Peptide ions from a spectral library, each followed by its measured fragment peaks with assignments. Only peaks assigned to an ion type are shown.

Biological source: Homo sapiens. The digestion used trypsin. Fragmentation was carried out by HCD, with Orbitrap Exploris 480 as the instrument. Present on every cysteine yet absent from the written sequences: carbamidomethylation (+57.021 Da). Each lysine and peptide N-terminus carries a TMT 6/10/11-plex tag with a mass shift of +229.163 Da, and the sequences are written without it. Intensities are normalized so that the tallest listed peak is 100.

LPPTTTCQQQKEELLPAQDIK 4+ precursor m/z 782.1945
1113.606:12.3[b15^2+] 1057.076:12.4[b14^2+] 1000.543:31.7[b7] 900.532:65.4[y6] 840.506:17.8[b6] 803.481:21.1[y5]
739.445:42.4[b5] 732.449:28.0[y4] 721.438:9.0[b5-H2O] 715.428:9.2[y4-NH3] 638.408:12.5[b4] 604.390:40.5[y3]
489.359:50.9[y2] 450.771:22.3[y6^2+] 440.306:8.0[b2] 412.183:10.9[int(PAQD)] 376.275:100.0[y1] 343.254:53.9[b1]
315.259:10.4[a1] 297.157:8.7[int(PAQ)] 230.170:91.3[intact tag] 169.097:10.8[int(PA)] 141.102:11.5[int(PA-CO)] 133.043:10.9[imm C(cam)]
Est. probability: 0.99

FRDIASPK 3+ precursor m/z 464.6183
919.518:10.4[b6] 901.506:10.7[b6-H2O] 891.525:11.6[a6] 815.461:16.3[b5-NH3] 744.430:31.9[b4-NH3] 648.373:13.7[b3]
631.332:75.5[b3-NH3] 560.357:30.2[y3] 516.311:7.2[b2-NH3] 473.329:100.0[y2] 460.264:19.2[b6^2+] 458.613:8.6[precursor-H2O^3+]
451.256:6.1[b6-H2O^2+] 416.748:11.3[b5^2+] 381.229:8.6[b4^2+] 376.275:74.2[y1] 324.686:66.2[b3^2+] 316.204:12.0[y4^2+]
267.174:11.9[b2^2+] 237.167:28.4[y2^2+] 230.170:86.7[intact tag] 185.091:4.5[int(SP)] 120.081:20.6[imm F] 112.087:5.1[imm R-NH3]
Est. probability: 0.99

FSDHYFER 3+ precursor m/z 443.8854
751.344:2.2[y5] 614.292:26.5[y4] 579.297:57.5[b3] 464.275:4.9[b2] 451.230:21.8[y3] 434.201:2.6[y3-NH3]
377.238:4.1[b1] 358.683:6.1[b4^2+] 349.244:2.5[a1] 311.140:3.4[int(YF)] 304.161:4.2[y2] 287.135:4.3[y2-NH3]
283.145:6.4[int(YF-CO)] 277.118:3.7[int(FE)] 230.170:42.6[intact tag] 175.119:26.5[y1] 158.092:4.7[y1-NH3] 136.076:39.1[imm Y]
120.081:16.6[imm F] 112.087:3.8[imm R-NH3] 110.071:100.0[imm H]
Est. probability: 0.99

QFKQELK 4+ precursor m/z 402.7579
729.438:2.4[y4-NH3] 618.402:6.9[y3] 600.393:3.3[y3-H2O] 560.333:7.8[b5^2+] 505.301:5.4[b2] 495.810:15.4[b4^2+]
489.360:17.7[y2] 486.327:1.3[int(KQ)] 477.304:1.6[a2] 431.781:37.7[b3^2+] 423.268:1.8[b3-NH3^2+] 376.275:48.3[y1]
364.731:1.2[y4-H2O^2+] 358.229:32.4[b1] 245.183:1.5[y2^2+] 230.170:100.0[intact tag] 120.081:40.7[imm F]
Est. probability: 0.99